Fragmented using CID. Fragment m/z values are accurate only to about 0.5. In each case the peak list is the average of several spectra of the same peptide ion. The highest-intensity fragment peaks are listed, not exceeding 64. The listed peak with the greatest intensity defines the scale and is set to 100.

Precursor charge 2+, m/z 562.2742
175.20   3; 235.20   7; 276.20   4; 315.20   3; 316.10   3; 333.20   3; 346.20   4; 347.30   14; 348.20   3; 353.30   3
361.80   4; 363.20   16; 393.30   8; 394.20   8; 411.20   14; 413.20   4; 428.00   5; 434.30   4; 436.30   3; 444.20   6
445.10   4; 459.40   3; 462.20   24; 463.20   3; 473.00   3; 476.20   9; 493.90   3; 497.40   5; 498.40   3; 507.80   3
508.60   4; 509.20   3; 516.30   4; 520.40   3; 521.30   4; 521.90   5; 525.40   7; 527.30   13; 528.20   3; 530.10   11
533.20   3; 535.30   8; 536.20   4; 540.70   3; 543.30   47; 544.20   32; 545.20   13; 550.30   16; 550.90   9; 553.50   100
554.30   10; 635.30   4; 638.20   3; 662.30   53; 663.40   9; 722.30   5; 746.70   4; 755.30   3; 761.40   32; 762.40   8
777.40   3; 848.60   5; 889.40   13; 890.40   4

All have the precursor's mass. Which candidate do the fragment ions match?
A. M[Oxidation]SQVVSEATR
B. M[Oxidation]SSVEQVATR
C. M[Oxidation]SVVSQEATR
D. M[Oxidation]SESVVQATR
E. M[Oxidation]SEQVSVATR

A, namely M[Oxidation]SQVVSEATR. Counting the matched b and y ions gives 13 for A, 9 for B, 11 for C, 9 for D and 9 for E.

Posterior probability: 99%
Ion assignments: 175.20 y1 | 235.20 b2 | 276.20 y2 | 346.20 b3-17 | 347.30 y3 | 363.20 b3 | 434.30 a4 | 444.20 b4-18 | 462.20 b4 | 463.20 b4+i | 476.20 y4 | 543.30 b5-18 | 553.50 parent-18^2 | 662.30 y6 | 663.40 y6+i | 761.40 y7 | 762.40 y7+i | 777.40 b7 | 889.40 y8 | 890.40 y8+i